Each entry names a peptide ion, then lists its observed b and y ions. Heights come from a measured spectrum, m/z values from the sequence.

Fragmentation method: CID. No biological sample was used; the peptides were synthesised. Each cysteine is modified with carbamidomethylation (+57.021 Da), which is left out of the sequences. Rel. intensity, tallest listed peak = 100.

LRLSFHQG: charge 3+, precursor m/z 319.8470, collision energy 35
135.600 10 b2++
192.142 12 b3++
204.098 12 y2
235.658 81 b4++
244.616 21 y4++
270.192 79 b2
288.132 43 y5++
341.157 33 y3
344.674 33 y6++
377.722 48 b6++
383.277 38 b3
422.725 100 y7++
441.751 50 b7++
470.309 86 b4
488.225 93 y4
575.257 17 y5

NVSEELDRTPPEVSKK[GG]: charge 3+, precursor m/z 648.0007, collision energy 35
214.119 5 b2
261.156 3 y1
301.151 2 b3
352.701 1 y5++
389.251 2 y2
401.227 6 y6++
430.193 2 b4
449.753 100 y7++
472.228 4 b8++
476.283 5 y3
500.277 8 y8++
522.751 14 b9++
559.236 3 b5
571.278 10 b10++
575.351 5 y4
578.328 6 y9++
619.804 9 b11++
635.841 24 y10++
672.320 2 b6
684.326 3 b12++
692.383 6 y11++
704.394 3 y5
733.860 4 b13++
756.904 8 y12++
777.376 2 b14++
787.347 3 b7
801.446 21 y6
821.426 13 y13++
841.423 4 b15++
864.942 65 y14++
898.499 13 y7
914.476 2 y15++
943.448 5 b8
1044.496 35 b9

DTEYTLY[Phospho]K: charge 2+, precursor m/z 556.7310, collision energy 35
217.082 16 b2
302.641 1 y4++
346.124 20 b3
384.172 1 y5++
390.142 27 y2
448.694 8 y6++
499.218 31 y7++
503.227 33 y3
509.188 22 b4
604.274 69 y4
610.235 10 b5
723.320 9 b6
767.338 100 y5
896.380 52 y6
966.349 6 b7

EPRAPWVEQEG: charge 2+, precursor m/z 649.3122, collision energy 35
205.082 16 y2
276.150 12 b5++
333.140 48 y3
369.190 60 b6++
383.204 8 b3
454.241 16 b4
462.183 84 y4
483.246 12 b8++
536.265 12 y9++
547.275 28 b9++
551.294 12 b5
561.251 84 y5
584.791 12 y10++
611.796 100 b10++
737.373 20 b6
747.331 4 y6
836.441 64 b7
844.384 64 y7
915.421 28 y8
965.484 32 b8
1071.522 8 y9
1093.542 24 b9

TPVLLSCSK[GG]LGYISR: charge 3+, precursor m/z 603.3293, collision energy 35
175.119 2 y1
199.108 5 b2
262.151 11 y2
269.653 1 y4++
298.176 14 b3
354.706 2 y6++
375.235 21 y3
411.260 18 b4
475.775 7 y7++
519.291 11 y8++
524.344 25 b5
538.298 26 y4
550.792 7 b9++
595.320 100 y5
611.376 3 b6
635.845 3 b11++
642.822 30 y10++
699.364 36 y11++
708.404 61 y6
717.376 7 b12++
755.906 31 y12++
771.407 4 b7
773.919 4 b13++
805.440 24 y13++
817.435 3 b14++
853.967 5 y14++
858.439 4 b8
950.542 2 y7
1037.574 3 y8
1100.577 2 b9

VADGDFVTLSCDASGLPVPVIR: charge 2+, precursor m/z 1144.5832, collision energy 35
458.188 2 b5
484.324 41 y4
605.257 3 b6
680.445 100 y6
685.858 2 y13++
704.325 7 b7
793.529 12 y7
805.373 3 b8
850.551 21 y8
918.457 14 b9
937.583 19 y9
1005.489 3 b10
1008.620 6 y10
1059.530 1 y20++
1123.647 5 y11
1280.546 3 b12
1283.678 17 y12
1351.583 9 b13
1370.710 56 y13
1438.615 7 b14
1483.794 14 y14
1495.637 3 b15
1584.841 34 y15
1608.721 44 b16
1683.910 7 y16
1705.774 1 b17
1804.842 32 b18
1830.978 3 y17

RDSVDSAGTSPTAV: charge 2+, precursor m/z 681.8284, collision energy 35
272.135 2 b2
290.171 3 y3
387.224 53 y4
458.236 7 b4
474.256 40 y5
537.247 3 b11++
573.263 12 b5
575.304 5 y6
587.770 23 b12++
623.289 100 b13++
632.325 28 y7
660.295 12 b6
703.362 7 y8
731.332 40 b7
788.353 8 b8
790.394 7 y9
889.401 55 b9
905.421 7 y10
976.433 100 b10
1174.533 10 b12
1245.571 2 b13

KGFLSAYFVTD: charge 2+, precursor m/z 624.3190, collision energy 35
235.092 27 y2
334.161 5 y3
446.276 4 b4
457.742 2 b8++
481.229 7 y4
507.276 15 b9++
533.308 3 b5
557.800 100 b10++
604.345 7 b6
644.293 4 y5
715.330 2 y6
767.409 13 b7
802.362 2 y7
914.477 18 b8
915.446 9 y8
1013.545 85 b9
1114.593 2 b10

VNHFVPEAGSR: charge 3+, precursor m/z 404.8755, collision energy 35
175.119 2 y1
195.608 2 y4++
299.161 5 b5++
308.656 100 y6++
319.172 14 y3
347.687 9 b6++
358.190 2 y7++
390.210 15 y4
412.208 8 b7++
447.727 18 b8++
476.238 2 b9++
498.246 3 b4
500.254 2 y9++
519.252 5 y5
597.314 36 b5
616.305 9 y6
823.410 1 b7

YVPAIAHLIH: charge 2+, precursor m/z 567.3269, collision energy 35
263.139 3 b2
436.261 100 y8++
519.304 2 y4
544.313 3 b5
590.341 3 y5
703.425 2 y6
871.515 14 y8
978.577 4 b9

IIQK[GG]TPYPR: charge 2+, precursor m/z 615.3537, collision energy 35
175.119 1 y1
227.175 9 b2
272.172 24 y2
299.190 2 b4++
355.234 18 b3
435.235 7 y3
438.240 1 y6++
502.270 100 y7++
528.298 2 b8++
532.288 78 y4
558.812 53 y8++
597.372 66 b4
633.336 59 y5
698.420 37 b5
795.472 4 b6
875.473 53 y6
958.536 18 b7
1003.532 46 y7
1055.588 3 b8

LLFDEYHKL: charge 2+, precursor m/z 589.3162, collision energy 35
227.175 24 b2
260.197 16 y2
345.184 5 y5++
374.244 8 b3
397.256 11 y3
459.721 4 b7++
476.232 90 y7++
489.271 16 b4
523.769 78 b8++
532.774 89 y8++
560.319 23 y4
618.313 2 b5
689.362 14 y5
804.389 29 y6
918.436 19 b7
951.457 100 y7
1046.531 5 b8
1064.541 4 y8